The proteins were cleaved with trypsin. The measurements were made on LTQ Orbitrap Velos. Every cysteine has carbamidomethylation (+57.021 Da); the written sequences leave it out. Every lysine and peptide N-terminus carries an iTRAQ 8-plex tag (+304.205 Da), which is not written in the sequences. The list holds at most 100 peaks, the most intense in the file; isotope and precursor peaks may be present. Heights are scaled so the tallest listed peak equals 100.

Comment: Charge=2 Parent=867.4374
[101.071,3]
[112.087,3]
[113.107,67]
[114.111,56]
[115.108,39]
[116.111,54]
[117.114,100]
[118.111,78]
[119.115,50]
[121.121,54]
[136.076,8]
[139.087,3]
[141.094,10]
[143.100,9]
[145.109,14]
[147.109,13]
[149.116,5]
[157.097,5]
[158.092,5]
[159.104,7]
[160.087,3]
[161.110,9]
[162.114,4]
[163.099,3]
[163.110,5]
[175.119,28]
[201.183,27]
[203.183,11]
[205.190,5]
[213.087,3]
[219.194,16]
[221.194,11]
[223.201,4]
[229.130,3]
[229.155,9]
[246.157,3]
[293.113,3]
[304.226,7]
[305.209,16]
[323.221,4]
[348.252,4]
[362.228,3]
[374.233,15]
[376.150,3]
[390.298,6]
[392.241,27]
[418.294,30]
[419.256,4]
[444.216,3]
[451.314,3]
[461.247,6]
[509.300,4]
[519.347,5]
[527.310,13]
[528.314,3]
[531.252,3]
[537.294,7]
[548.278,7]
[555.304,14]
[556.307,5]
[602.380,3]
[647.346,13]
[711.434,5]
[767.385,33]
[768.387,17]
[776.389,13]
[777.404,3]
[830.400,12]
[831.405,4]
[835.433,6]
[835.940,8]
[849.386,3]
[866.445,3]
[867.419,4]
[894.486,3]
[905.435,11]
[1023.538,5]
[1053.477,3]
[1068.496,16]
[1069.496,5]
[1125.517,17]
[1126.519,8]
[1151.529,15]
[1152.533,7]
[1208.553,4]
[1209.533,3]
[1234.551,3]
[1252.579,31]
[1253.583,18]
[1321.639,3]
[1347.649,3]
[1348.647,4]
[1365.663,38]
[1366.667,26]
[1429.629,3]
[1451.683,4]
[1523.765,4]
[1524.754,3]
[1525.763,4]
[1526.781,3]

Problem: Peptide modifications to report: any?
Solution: Yes. The peptide carries the following: oxidation on M3.

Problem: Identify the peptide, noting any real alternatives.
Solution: LTM[+15.9949]YEEVSSQAR (99%)

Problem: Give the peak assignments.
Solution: 175.119 = y1, 246.157 = y2, 461.247 = y4, 548.278 = y5, 647.346 = y6, 776.389 = y7, 905.435 = y8, 1068.496 = y9, 418.294 = b1, 519.347 = b2, 158.092 = y1-NH3, 229.130 = y2-NH3, 444.216 = y4-NH3, 531.252 = y5-NH3, 1151.529 = y10-CH4SO, 1252.579 = y11-CH4SO, 602.380 = b3-CH4SO, 894.486 = b5-CH4SO, 390.298 = a1, 835.433 = precursor-CH4SO++, 101.071 = imm Q, 112.087 = imm R-NH3, 136.076 = imm Y, 113.107 = reporter, 114.111 = reporter, 115.108 = reporter, 116.111 = reporter, 117.114 = reporter, 118.111 = reporter, 119.115 = reporter, 121.121 = reporter, 835.940 = precursor-CH4SO++ M+1, 1069.496 = y9 M+1, 1152.533 = y10-CH4SO M+1, 1253.583 = y11-CH4SO M+1

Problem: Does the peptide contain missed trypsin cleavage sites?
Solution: No, none.